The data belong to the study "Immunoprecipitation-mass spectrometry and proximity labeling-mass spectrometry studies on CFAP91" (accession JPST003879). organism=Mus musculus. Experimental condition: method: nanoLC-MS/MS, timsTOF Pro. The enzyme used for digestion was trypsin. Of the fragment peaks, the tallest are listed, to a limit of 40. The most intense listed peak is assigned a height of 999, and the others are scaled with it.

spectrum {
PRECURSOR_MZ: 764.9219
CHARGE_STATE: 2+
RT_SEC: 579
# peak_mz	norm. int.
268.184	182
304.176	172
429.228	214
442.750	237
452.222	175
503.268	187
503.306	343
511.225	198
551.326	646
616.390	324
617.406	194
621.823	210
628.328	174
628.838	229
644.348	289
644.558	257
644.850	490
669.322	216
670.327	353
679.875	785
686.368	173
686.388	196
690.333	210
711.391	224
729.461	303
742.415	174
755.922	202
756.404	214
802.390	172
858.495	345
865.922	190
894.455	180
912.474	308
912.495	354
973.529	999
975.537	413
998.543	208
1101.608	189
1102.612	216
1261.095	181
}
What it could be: {"[+57.0215]-LAGEKDELLSQIR": "probable, 85%", "something unlisted": "outside chance, 15%"}
Elemental formula: C65H113N19O23 | Monoisotopic mass: 1527.8257 Da | Bonds covered: 7 of 12 | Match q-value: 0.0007 | Protein: Leucine-rich repeat flightless-interacting protein 2 (Lrrfip2, Q91WK0)
Fragment matches:
| m/z | ion |
|---|---|
| 551.326 | y_9++ |
| 616.390 | y_5 |
| 644.348 | y_11++ |
| 679.875 | y_12++ |
| 729.461 | y_6 |
| 755.922 | parent-H2O++ |
| 756.404 | parent-NH3++ |
| 858.495 | y_7 |
| 973.529 | y_8 |
| 1101.608 | y_9 |
| 1102.612 | y_9 isotope |